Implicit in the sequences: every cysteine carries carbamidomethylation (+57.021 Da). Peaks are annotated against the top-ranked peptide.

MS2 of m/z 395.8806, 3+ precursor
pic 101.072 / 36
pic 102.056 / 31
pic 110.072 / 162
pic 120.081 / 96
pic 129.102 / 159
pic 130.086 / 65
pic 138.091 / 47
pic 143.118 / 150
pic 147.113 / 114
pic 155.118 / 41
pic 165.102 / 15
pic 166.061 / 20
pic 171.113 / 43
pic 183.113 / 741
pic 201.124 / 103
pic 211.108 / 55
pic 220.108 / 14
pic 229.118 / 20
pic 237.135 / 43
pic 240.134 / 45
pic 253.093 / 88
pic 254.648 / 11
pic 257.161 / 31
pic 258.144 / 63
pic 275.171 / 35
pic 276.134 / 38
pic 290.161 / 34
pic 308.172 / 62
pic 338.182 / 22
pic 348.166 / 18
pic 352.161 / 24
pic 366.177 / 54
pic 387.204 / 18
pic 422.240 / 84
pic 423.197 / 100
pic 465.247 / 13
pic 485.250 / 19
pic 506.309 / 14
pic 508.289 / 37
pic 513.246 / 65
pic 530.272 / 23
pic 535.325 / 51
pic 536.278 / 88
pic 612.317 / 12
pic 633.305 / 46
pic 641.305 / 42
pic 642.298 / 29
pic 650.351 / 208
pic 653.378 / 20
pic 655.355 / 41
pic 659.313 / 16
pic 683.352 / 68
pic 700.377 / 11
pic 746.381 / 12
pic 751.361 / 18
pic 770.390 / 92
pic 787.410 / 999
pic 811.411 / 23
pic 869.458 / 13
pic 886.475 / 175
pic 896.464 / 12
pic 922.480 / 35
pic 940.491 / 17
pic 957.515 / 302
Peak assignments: 147.113 y_1 +K | 275.171 y_2 +Q | 138.091 y_2++ | 422.240 y_3 +F | 535.325 y_4 +I | 650.351 y_5 +D | 787.410 y_6 +H | 886.475 y_7 +V | 957.515 y_8 +A | 229.118 b_2 +EV | 536.278 b_5 +AVH | 129.102 y_1-H2O | 130.086 y_1-NH3 | 257.161 y_2-H2O | 258.144 y_2-NH3 | 770.390 y_6-NH3 | 869.458 y_7-NH3 | 940.491 y_8-NH3 | 211.108 b_2-H2O | 633.305 b_6-H2O | 746.381 b_7-H2O | 102.056 a_1 | 201.124 a_2 | 508.289 a_5 | 143.118 int VA-CO | 171.113 int VA | 237.135 int VH | 253.093 int HD | 276.134 int FQ | 308.172 int AVH | 352.161 int VHD | 366.177 int HDI | 423.197 int AVHD | 465.247 int VHDI | 513.246 int HDIF | 101.072 imm Q | 110.072 imm H | 120.081 imm F
Best match: EVAVHDIFQK
Confidence: 99%
Also possible: none
Modifications: none
Chemical formula: C54H84N14O16
Theoretical neutral mass: 1184.6190 Da
Error: +0.8 ppm
Explained intensity: 74%
Bonds covered: 8 of 9
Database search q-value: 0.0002
Protein match: DUF2267 domain-containing protein (ACA1_289850, L8HJ38)
Taxon: Acanthamoeba castellanii
Residues the ladder does not order: E1-V2

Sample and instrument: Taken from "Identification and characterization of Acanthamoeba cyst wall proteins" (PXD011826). The sample material stems from Acanthamoeba castellanii str. Neff. The sample: strain: Neff; material: purified mature cyst walls. Enzyme: trypsin.